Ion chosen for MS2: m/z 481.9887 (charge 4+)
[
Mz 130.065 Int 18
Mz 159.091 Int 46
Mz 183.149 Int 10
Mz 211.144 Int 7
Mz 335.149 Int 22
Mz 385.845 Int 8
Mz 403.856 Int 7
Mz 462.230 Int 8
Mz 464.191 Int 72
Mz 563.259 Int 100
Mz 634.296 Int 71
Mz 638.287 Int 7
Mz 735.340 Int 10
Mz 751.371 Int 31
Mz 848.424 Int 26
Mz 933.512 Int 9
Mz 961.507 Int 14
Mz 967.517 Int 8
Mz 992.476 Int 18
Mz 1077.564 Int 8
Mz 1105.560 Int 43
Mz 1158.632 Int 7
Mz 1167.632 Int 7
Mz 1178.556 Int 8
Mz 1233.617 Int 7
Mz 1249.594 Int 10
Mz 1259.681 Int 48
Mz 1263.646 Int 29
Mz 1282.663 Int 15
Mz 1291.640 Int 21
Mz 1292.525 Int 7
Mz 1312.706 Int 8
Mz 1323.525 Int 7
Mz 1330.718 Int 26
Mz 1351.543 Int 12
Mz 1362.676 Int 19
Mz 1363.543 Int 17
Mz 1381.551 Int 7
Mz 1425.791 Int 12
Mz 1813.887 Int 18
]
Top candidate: HKQEDIPISGWAVEC[Carbamidomethyl]R (prob. 99%)
Modified residues: carbamidomethylation on C15
Error: -0.2 ppm
Share of listed intensity explained: 65%
Bonds covered: 9 of 15
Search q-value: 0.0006
Species: Mus musculus
Observed mass: 1923.926 Da
Fragment ions: 335.149: y2 +C[Carbamidomethyl]R | 464.191: y3 +E | 563.259: y4 +V | 634.296: y5 +A | 638.287: b5 | 751.371: b6 +I | 848.424: b7 +P | 961.507: b8 +I | 1105.560: b10 +SG | 1291.640: b11 +W | 1362.676: b12 +A | 933.512: a8 | 1077.564: a10 | 1263.646: a11 | 183.149: internal IP-CO | 211.144: internal IP | 159.091: immonium W

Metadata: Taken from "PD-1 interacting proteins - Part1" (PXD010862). Derived from Mus musculus. enzyme=trypsin. Note that the instrument was Orbitrap Fusion Lumos. Peaks come from MaxQuant's processed lists, in which most multiply charged fragments are given as 1+.